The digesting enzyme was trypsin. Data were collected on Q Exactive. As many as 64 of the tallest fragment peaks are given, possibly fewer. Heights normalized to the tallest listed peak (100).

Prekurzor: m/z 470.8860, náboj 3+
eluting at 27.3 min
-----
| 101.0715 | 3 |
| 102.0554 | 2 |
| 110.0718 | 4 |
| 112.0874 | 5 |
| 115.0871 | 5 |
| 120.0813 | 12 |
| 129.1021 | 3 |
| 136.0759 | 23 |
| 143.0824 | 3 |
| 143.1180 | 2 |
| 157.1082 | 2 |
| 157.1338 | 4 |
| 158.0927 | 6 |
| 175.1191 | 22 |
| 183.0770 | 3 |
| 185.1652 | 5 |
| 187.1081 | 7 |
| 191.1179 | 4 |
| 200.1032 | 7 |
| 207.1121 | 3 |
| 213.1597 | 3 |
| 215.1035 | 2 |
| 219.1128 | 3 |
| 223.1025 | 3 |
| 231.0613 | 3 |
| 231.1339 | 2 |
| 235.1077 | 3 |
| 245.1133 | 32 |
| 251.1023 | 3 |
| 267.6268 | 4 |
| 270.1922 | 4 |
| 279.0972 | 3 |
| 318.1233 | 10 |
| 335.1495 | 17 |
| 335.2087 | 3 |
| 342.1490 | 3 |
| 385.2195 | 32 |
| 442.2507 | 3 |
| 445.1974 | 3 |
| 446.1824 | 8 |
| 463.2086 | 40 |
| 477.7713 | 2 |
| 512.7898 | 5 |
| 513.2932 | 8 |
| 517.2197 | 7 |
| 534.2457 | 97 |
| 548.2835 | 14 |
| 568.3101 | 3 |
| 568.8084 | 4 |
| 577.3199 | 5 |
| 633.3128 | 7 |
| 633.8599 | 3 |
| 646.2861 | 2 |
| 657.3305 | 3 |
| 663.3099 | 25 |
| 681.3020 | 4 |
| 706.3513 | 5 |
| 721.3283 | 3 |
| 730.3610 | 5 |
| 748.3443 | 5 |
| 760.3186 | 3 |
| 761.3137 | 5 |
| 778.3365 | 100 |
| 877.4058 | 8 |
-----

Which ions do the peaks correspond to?
ion	m/z
y1 +R	175.1191
y2 +C(cam)	335.1495
y3 +Q	463.2086
y4 +A	534.2457
y4(2+)	267.6268
y5 +V	633.3128
y6 +D	748.3443
b2 +RI	270.1922
b3 +D	385.2195
b4 +Y	548.2835
b5 +D	663.3099
b6 +D	778.3365
b7 +V	877.4058
y1-H2O	157.1082
y1-NH3	158.0927
y2-NH3	318.1233
y3-H2O	445.1974
y3-NH3	446.1824
y4-NH3	517.2197
b5-NH3	646.2861
b6-NH3	761.3137
internal-DV-CO	187.1081
internal-AQ	200.1032
internal-DV	215.1035
internal-DD	231.0613
internal-DY-CO	251.1023
internal-DY	279.0972
Imm-Q	101.0715
Imm-R-NH3	112.0874
Imm-Y	136.0759

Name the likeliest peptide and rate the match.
{"RIDYDDVAQC(cam)R": "99%"}

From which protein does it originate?
Proline--tRNA ligase (proS, A1B1L0), residues 236 to 246.

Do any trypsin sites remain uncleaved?
Yes, 1; the enzyme did not cut after R1.

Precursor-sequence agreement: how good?
That is an error of +0.3 ppm, since the calculated m/z is 470.8859.

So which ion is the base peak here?
At m/z 778.3365 the ion is b6, which denotes the first 6 residues (RIDYDD), charge 1+.